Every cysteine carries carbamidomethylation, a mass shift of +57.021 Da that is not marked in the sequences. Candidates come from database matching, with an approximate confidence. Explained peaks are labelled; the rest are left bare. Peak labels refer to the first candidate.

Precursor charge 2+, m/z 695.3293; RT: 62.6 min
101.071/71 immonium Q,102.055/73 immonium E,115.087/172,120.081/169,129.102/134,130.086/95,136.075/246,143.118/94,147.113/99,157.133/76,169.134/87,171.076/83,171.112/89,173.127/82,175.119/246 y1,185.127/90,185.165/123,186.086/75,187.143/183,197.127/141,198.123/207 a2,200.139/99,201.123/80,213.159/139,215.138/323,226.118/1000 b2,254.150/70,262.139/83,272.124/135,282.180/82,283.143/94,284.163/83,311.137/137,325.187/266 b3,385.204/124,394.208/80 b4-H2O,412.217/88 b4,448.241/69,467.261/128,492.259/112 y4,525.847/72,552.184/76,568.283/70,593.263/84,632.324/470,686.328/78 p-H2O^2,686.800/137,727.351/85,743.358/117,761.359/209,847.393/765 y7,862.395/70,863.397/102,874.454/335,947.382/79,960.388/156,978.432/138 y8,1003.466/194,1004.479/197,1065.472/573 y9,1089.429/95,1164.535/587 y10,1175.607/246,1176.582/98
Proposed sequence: PQVSMPEESMVR, 99%
Share of listed intensity explained: 39%; Bonds covered: 6 of 11; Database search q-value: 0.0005; Species: Marchantia polymorpha; Neutral mass: 1388.644 Da; Stretches of unproven order: P1-Q2, P6-E8, S9-V11

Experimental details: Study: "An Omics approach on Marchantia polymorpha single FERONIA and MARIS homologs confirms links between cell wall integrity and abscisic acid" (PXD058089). Material from Marchantia polymorpha was analysed. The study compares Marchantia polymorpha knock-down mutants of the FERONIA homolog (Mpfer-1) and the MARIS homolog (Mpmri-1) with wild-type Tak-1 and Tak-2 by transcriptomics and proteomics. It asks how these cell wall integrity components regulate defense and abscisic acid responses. The sample: run type: fraction series; material: thallus with rhizoids; pooled conditions: Tak-1, Tak-2, Mpfer-1, Mpmri-1; extract: strong cation exchange fractionation; fraction: SCX fraction 6. Digest: trypsin. Fragmentation: HCD; instrument: Q Exactive Plus.